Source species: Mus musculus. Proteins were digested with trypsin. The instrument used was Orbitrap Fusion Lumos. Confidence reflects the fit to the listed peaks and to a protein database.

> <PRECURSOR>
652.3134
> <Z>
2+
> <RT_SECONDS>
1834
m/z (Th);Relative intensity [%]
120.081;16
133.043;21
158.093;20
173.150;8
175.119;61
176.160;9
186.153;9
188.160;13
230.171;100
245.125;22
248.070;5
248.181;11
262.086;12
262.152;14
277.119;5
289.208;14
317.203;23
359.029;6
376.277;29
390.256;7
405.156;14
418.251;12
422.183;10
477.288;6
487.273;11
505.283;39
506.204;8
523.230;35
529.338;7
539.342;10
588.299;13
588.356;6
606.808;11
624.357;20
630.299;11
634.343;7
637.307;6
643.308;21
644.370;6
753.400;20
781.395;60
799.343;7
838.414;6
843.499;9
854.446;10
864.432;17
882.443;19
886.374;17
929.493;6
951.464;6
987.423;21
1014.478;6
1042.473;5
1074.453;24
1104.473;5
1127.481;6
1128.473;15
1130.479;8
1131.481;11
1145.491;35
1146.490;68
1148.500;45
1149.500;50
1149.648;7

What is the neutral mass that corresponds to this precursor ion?
Applying (m/z − 1.00728) × 2 yields 1302.612 Da.

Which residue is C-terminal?
The residue is arginine (R).

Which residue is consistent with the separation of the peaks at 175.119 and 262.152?
Taking the difference yields 87.033, in agreement with serine (S), residue mass 87.032.

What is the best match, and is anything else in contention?
[TMT6plex]-STSFETC[Carbamidomethyl]SR
Posterior probability: 99%

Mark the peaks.
tag ion 230.171, y1 175.119, b5 781.395, b3 505.283, y4 523.230, b1 317.203, y2-NH3 245.125, precursor-H2O²⁺ 643.308, y8 987.423, imm. C(cam) 133.043, y1-NH3 158.093, a5 753.400, b6 882.443, b6-H2O 864.432, y7 886.374, imm. F 120.081, a1 289.208, y3-NH3 405.156, y2 262.152, b2 418.251, internal-TC[Carbamidomethyl] 262.086, b3-H2O 487.273, a6 854.446, y3 422.183, y4-NH3 506.204, b4-H2O 634.343, y6 799.343, a2 390.256, a7 1014.478, a3 477.288, internal-FE 277.119, b7 1042.473, internal-C[Carbamidomethyl]S 248.070

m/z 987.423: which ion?
The ion y8 gives the peak at m/z 987.423; it corresponds to the last 8 residues (TSFETCSR), charge 1+.

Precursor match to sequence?
Since the calculated m/z is 652.3111, the error works out to +3.5 ppm.

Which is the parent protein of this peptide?
Myosin phosphatase Rho-interacting protein (Mprip, P97434), residues 500 to 508 (other genes whose proteins hold it: 2).

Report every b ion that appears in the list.
b1, b2, b3, b5, b6 and b7.